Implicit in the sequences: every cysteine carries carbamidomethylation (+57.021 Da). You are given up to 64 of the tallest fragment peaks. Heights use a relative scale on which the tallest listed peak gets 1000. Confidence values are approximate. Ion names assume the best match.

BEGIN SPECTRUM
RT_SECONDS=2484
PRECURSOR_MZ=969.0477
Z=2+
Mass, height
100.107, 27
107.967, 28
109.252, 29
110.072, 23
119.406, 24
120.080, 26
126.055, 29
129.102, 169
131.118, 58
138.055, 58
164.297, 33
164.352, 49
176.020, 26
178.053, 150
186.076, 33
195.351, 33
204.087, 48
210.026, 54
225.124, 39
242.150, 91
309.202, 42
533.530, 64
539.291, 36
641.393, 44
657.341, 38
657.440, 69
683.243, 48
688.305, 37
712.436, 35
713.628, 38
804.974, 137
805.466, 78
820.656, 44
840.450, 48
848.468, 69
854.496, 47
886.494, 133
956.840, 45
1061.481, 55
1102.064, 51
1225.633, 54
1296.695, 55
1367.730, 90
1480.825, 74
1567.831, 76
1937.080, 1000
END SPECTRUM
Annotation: F immonium (120.08) | b2-NH3+ (225.12) | b2+ (242.15) | b6+ (641.39) | b7+ (712.44) | b16++ (804.97) | y16++ (848.47) | b9+ (854.50) | b17++ (886.49) | y11+ (1225.63) | y12+ (1296.70) | y13+ (1367.73) | b15+ (1480.83) | y15+ (1567.83) | precursor+ (1937.08)
Assignment: LQKSLAAAAGKQELAKYF
Probability: 99%
PTMs: none; Monoisotopic mass: 1936.0782 Da; Error: +1.4 ppm; Share of listed intensity explained: 56%; Bond coverage: 9 of 17; Protein match: Somatostatin (SST, P61278); Position in protein: 35-52; Precursor neutral mass: 1936.081 Da; Residues the ladder does not order: L1-Q2, S4-L5, G10-A15

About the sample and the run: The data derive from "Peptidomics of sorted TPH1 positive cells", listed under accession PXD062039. The sample derives from Homo sapiens. There was no protease digestion in this experiment. Spectra from Q Exactive.